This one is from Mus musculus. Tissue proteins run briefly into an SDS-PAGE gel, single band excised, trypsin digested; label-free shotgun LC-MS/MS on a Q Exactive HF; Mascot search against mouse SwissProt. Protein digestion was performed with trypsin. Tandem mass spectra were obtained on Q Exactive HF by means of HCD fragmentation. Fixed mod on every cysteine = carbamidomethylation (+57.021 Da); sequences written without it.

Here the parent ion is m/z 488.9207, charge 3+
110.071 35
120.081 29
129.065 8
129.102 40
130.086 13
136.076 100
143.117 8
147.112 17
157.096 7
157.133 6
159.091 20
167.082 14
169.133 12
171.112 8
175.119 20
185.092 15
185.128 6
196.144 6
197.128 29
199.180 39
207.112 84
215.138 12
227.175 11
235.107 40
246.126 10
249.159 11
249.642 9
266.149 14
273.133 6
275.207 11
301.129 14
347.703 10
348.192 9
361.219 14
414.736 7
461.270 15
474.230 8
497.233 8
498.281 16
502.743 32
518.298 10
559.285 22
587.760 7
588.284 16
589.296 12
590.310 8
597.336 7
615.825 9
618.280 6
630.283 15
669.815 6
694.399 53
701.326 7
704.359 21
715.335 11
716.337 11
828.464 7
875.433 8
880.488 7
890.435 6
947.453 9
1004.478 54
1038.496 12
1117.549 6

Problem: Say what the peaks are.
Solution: 129.102 y1-H2O+ | 130.086 y1-NH3+ | 136.076 Imm-Y | 143.117 int(LG-CO) | 147.112 y1+ | 159.091 Imm-W | 171.112 int(LG) | 199.180 int(LL-CO) | 207.112 a2+ | 227.175 int(LL) | 235.107 b2+ | 273.133 int(WN-CO) | 275.207 y2+ | 301.129 int(WN) | 348.192 b3+ | 461.270 b4+ | 474.230 y8++ | 502.743 y9++ | 518.298 b5+ | 559.285 y10++ | 590.310 y5+ | 615.825 y11++ | 704.359 y6+ | 875.433 b8+ | 890.435 y7+ | 947.453 y8+ | 1004.478 b9+ | 1117.549 y10+

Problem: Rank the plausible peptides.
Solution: AYLLGGWNEGEKK
Chance of being right: 99%